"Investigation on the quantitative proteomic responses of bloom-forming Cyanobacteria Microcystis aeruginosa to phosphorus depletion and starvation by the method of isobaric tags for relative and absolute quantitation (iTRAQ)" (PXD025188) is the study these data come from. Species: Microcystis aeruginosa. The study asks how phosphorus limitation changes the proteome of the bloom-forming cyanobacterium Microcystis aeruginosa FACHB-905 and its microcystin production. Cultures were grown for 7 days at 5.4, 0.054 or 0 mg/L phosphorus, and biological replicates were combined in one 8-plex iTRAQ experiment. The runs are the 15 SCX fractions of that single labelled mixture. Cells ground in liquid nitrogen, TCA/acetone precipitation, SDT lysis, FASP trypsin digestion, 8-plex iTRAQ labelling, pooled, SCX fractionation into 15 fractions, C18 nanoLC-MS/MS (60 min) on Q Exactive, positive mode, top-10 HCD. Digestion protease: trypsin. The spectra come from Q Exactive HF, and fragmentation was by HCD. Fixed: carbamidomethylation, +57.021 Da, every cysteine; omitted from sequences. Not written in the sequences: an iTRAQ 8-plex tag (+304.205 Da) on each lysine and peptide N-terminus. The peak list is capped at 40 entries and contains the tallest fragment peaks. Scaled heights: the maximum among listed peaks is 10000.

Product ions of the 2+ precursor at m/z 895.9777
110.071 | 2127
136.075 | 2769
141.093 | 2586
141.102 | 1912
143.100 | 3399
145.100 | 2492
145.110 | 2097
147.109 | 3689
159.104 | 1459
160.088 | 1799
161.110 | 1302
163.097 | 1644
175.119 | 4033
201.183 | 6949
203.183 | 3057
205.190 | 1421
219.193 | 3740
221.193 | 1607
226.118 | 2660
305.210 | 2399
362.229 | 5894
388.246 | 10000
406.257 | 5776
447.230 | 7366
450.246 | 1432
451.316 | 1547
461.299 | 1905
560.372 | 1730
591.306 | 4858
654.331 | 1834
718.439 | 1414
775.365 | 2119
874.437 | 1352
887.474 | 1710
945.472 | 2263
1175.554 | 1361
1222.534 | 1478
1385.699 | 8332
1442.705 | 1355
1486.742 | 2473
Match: TPLTEAVAAADSQGR - confident
Mods: only the fixed ones | Formula: C68[13C]7H127N22[15N]O27 | Explained intensity: 31% | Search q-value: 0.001 | Source protein: Phycocyanin alpha subunit (cpcA1, B0JHB6) | Position in protein: 3-17 | Observed mass: 1789.941 Da
Peak identities: 175.119 (y1) | 447.230 (y4) | 775.365 (y8) | 874.437 (y9) | 945.472 (y10) | 1175.554 (y12) | 1385.699 (y14) | 406.257 (b1) | 887.474 (parent-NH3++) | 305.210 (tag ion)